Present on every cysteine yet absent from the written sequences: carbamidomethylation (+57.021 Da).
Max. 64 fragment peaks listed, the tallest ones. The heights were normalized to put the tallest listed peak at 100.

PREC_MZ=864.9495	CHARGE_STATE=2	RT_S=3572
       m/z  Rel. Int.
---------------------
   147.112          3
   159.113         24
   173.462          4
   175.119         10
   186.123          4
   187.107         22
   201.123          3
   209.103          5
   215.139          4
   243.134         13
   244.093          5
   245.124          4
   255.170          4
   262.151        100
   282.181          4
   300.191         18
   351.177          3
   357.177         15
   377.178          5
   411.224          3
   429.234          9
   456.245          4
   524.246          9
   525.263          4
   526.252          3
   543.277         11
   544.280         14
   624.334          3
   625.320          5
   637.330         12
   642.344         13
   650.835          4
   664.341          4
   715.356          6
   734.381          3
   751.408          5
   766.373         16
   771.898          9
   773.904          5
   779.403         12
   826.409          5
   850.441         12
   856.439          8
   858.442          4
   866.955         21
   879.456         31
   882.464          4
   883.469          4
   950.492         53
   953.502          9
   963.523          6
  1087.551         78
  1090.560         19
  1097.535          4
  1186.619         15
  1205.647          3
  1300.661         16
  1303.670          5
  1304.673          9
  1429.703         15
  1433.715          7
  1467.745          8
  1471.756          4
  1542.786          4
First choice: SVIENVHALEIFDSR
Conf.: secure, 99%
Precursor mass error: +0.1 ppm; Matched intensity: 84%; Measured neutral mass: 1727.884 Da
Fragment ions: 159.113 -> a2; 175.119 -> y1; 187.107 -> b2; 209.103 -> int(HA); 215.139 -> int(IE-CO); 243.134 -> int(IE); 244.093 -> int(EN); 245.124 -> y2-NH3; 262.151 -> y2; 282.181 -> b3-H2O; 300.191 -> b3; 351.177 -> int(NVH); 357.177 -> int(IEN); 377.178 -> y3; 411.224 -> b4-H2O; 429.234 -> b4; 456.245 -> int(VIEN); 524.246 -> y4; 525.263 -> b5-H2O; 526.252 -> b5-NH3; 543.277 -> b5; 544.280 -> y9(2+); 624.334 -> b6-H2O; 625.320 -> b6-NH3; 637.330 -> y5; 642.344 -> b6; 650.835 -> y11(2+); 715.356 -> y12(2+); 734.381 -> b13(2+); 751.408 -> a7; 766.373 -> y6; 771.898 -> y13(2+); 779.403 -> b7; 850.441 -> b8; 856.439 -> p-NH3(2+); 879.456 -> y7; 950.492 -> y8; 963.523 -> b9; 1087.551 -> y9; 1186.619 -> y10; 1205.647 -> b11; 1300.661 -> y11; 1429.703 -> y12; 1467.745 -> b13; 1542.786 -> y13

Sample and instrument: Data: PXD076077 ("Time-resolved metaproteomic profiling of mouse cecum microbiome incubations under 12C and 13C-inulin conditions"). Peptides were generated by digestion with trypsin. Mass spectrometer Orbitrap Fusion, fragmentation HCD.